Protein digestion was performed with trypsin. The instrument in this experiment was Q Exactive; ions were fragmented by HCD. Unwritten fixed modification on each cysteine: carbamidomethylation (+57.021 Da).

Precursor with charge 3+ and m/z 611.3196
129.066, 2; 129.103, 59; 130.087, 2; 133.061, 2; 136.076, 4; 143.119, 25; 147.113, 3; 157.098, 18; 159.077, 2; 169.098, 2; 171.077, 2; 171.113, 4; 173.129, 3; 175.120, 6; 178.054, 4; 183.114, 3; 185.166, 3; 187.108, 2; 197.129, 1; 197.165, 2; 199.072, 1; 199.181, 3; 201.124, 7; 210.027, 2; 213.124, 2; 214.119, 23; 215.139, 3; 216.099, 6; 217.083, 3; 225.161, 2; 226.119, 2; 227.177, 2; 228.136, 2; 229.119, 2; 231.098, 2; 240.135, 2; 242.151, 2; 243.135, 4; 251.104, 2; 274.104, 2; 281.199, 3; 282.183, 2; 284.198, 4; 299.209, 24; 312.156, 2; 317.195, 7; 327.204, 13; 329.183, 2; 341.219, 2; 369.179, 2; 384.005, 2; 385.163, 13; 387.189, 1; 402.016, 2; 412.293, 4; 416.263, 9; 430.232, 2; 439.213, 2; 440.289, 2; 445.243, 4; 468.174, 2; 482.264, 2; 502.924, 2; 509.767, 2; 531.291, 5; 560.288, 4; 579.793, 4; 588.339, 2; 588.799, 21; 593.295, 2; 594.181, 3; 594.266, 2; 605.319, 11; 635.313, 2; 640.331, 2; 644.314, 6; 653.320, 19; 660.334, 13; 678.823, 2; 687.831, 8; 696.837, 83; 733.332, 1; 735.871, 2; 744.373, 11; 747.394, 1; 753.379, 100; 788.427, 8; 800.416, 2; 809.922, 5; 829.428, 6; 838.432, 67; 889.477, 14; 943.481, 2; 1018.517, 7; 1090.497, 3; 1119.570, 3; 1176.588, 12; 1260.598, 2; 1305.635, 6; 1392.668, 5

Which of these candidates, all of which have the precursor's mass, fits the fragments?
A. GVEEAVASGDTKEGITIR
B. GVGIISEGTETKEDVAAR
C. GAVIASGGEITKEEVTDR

Option B. Per candidate, the matched b and y ions number 4 for A, 27 for B and 5 for C.

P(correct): 0.99
Peaks accounted for: 129.103 (a2); 143.119 (internal GI-CO); 157.098 (b2); 159.077 (internal GT); 171.113 (internal GI); 173.129 (internal IS-CO); 175.120 (y1); 183.114 (internal IS-H2O); 199.072 (internal SE-H2O); 199.181 (internal II-CO); 201.124 (internal IS); 214.119 (b3); 217.083 (internal SE); 227.177 (internal II); 231.098 (internal TE); 242.151 (internal VAA); 274.104 (internal SEG); 284.198 (internal GII); 299.209 (a4); 317.195 (y3); 327.204 (b4); 387.189 (internal ISEG); 412.293 (a5); 416.263 (y4); 440.289 (b5); 445.243 (y8++); 509.767 (y9++); 531.291 (y5); 560.288 (y10++); 579.793 (y11-H2O++); 588.799 (y11++); 605.319 (p-H2O+++); 644.314 (y12-H2O++); 653.320 (y12++); 660.334 (y6); 687.831 (y13-H2O++); 696.837 (y13++); 744.373 (y14-H2O++); 753.379 (y14++); 788.427 (y7); 809.922 (y15++); 829.428 (b17++); 838.432 (y16++); 889.477 (y8); 943.481 (b10); 1018.517 (y9); 1119.570 (y10); 1176.588 (y11); 1305.635 (y12); 1392.668 (y13)